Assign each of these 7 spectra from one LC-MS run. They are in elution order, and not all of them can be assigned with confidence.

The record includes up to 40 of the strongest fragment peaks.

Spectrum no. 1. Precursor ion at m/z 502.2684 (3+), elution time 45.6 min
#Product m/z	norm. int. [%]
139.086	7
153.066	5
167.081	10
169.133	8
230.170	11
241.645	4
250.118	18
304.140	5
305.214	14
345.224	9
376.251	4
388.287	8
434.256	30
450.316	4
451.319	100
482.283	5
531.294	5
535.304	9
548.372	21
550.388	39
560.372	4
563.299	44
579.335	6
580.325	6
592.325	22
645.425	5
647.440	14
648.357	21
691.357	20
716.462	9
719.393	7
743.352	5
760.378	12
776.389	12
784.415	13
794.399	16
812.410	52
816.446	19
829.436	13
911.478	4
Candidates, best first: {"[+304.2071]-EEQS[+79.9663]PVK[+304.2071]": "90%"}
Annotated peaks: 305.214 -> tag ion, 434.256 -> b1, 451.319 -> y1, 535.304 -> a2, 550.388 -> y2, 563.299 -> b2, 647.440 -> y3, 691.357 -> b3, 716.462 -> y4-H3PO4, 760.378 -> b4-H3PO4

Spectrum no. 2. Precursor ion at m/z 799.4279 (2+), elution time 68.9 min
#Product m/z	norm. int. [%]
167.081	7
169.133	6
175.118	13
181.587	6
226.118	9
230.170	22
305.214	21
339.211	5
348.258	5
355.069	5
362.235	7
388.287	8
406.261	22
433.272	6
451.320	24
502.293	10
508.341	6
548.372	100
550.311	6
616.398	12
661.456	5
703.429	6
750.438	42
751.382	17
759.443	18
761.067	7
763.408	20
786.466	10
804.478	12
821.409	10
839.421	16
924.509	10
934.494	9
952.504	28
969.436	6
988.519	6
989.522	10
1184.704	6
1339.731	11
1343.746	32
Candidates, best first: {"[+304.2071]-GAS[+79.9663]YSSIPK[+304.2071]": "60%", "[+304.2071]-GASYSS[+79.9663]IPK[+304.2071]": "20%", "[+304.2071]-GASYS[+79.9663]SIPK[+304.2071]": "10%"}
Annotated peaks (top candidate): 305.214 -> tag ion, 362.235 -> b1, 433.272 -> b2, 451.320 -> y1, 502.293 -> b3-H3PO4, 548.372 -> y2, 661.456 -> y3, 750.438 -> prec-H3PO4²⁺, 839.421 -> b6-H3PO4, 952.504 -> b7-H3PO4

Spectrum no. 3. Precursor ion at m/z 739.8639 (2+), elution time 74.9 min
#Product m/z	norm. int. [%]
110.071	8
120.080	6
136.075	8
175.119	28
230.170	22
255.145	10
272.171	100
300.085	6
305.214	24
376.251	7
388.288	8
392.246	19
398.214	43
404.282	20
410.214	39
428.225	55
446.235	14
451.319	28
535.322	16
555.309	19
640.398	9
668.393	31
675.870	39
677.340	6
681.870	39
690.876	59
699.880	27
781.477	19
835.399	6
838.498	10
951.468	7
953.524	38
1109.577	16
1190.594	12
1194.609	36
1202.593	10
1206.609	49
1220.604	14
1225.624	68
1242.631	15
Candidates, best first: no reliable match

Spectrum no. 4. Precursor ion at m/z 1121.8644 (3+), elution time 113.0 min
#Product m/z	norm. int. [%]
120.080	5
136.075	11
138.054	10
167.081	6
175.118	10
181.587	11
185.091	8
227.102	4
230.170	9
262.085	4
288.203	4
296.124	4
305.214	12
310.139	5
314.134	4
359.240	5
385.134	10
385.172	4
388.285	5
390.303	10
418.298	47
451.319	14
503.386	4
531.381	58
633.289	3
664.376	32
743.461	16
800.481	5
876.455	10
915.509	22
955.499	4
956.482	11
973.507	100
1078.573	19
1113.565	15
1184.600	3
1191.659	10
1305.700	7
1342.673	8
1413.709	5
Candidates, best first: none found

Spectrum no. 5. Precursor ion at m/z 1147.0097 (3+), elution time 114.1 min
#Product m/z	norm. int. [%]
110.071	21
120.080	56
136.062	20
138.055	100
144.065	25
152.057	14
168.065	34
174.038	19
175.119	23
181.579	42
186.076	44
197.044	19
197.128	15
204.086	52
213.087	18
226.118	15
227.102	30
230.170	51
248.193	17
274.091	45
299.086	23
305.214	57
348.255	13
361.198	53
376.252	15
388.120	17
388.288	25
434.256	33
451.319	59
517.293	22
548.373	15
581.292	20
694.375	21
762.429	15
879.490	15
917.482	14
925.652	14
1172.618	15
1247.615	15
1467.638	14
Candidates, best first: unidentified

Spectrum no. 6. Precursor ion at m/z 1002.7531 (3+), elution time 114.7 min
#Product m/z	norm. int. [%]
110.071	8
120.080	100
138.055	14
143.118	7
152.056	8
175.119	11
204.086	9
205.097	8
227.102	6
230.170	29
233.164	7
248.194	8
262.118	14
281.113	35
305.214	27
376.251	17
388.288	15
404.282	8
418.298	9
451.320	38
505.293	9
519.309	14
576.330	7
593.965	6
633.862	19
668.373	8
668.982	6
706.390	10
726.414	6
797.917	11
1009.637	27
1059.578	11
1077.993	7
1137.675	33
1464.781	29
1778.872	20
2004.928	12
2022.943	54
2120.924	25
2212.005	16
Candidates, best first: no reliable match

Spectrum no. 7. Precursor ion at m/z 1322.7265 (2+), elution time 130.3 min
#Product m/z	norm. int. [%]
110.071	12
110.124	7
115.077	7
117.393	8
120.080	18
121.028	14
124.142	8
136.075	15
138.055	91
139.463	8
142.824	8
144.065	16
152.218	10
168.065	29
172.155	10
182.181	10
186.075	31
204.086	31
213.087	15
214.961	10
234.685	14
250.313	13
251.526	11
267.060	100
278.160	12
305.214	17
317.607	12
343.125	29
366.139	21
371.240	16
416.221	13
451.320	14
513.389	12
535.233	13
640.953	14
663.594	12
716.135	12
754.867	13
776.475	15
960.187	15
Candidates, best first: unknown

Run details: Taxonomy: Mus musculus. Experimental condition: material: chondrocytes; extract: phosphopeptide enriched (Fe-NTA); fraction: 11. Protease used: trypsin. The spectra were recorded on Orbitrap Fusion Lumos.